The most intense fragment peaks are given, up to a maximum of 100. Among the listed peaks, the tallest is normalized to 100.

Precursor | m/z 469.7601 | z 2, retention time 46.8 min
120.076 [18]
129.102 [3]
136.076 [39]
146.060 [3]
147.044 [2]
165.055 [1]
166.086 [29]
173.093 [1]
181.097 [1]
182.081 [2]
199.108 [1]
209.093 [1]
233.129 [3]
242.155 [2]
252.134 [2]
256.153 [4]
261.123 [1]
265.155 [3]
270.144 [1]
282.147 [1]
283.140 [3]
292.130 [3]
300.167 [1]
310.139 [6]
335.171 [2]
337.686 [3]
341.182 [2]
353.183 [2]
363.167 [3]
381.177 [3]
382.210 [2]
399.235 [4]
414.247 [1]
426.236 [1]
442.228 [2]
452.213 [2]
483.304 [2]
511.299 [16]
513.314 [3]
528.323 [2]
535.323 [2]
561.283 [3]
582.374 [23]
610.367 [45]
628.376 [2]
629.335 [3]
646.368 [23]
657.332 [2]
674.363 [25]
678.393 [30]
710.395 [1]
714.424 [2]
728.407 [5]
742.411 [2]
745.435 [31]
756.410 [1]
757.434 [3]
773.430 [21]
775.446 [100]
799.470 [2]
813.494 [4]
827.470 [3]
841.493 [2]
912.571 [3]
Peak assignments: [(166.086, "y1 +F"), (265.155, "y2 +V"), (678.393, "y6"), (775.446, "y7 +P"), (261.123, "b2 +YP"), (561.283, "b5 +GRS"), (674.363, "b6 +L"), (337.686, "b6++"), (773.430, "b7 +V"), (757.434, "y7-H2O"), (657.332, "b6-NH3"), (756.410, "b7-NH3"), (233.129, "a2"), (646.368, "a6"), (745.435, "a7"), (414.247, "internal GRSL"), (511.299, "internal PGRSL"), (610.367, "internal PGRSLV"), (136.076, "imm(Y)")]
Possible identities:
1. YPGRSLVF (confidence 99%)
Monoisotopic mass: 937.5022 Da
Explained intensity: 73%
Taxon: Homo sapiens
Order not fixed by the main ion series: G3-S5

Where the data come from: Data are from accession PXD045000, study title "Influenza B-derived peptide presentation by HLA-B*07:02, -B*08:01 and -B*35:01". organism=Homo sapiens. The sample: strain: C1R.B*35:01; material: B-lymphoblastoid cells; genotype: transfected with HLA-B*35:01; treatment: uninfected; extract: HLA class I peptides immunopurified with W6/32 antibody; fraction: pool 3. The peptides went into the measurement without being digested by a protease. Data acquired on Q Exactive.